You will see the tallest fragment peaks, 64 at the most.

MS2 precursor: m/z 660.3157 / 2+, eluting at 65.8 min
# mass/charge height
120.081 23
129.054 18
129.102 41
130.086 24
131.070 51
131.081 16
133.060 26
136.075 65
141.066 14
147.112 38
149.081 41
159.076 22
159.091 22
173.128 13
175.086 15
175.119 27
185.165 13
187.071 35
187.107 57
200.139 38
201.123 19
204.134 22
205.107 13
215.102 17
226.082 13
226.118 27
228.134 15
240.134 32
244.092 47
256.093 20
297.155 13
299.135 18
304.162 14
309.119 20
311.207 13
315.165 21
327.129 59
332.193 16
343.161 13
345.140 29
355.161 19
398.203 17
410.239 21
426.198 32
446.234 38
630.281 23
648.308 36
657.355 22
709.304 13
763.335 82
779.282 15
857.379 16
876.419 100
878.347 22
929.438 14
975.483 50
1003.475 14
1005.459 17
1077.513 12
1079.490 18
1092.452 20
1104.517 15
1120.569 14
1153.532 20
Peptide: ADGTVIDW[Oxidation]NQGK (fairly high, 90%)
Elemental formula: C56H86N16O21
Intensity explained: 48%
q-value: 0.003
Precursor neutral mass: 1318.617 Da
Order not fixed by the main ion series: A1-D2
Marked peaks: [(129.102, "y1-H2O"), (130.086, "y1-NH3"), (147.112, "y1"), (159.076, "a2"), (159.091, "Imm-W"), (173.128, "internal TV-CO"), (187.071, "b2"), (187.107, "y2-NH3"), (201.123, "internal TV"), (204.134, "y2"), (226.082, "b3-H2O"), (244.092, "b3"), (315.165, "y3-NH3"), (327.129, "b4-H2O"), (332.193, "y3"), (345.140, "b4"), (426.198, "b5-H2O"), (446.234, "y4"), (648.308, "y5"), (763.335, "y6"), (876.419, "y7"), (975.483, "y8")]

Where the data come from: Organism(s): Marchantia polymorpha. The protease here was trypsin. MS instrument: Orbitrap Exploris 480 | fragmentation: HCD.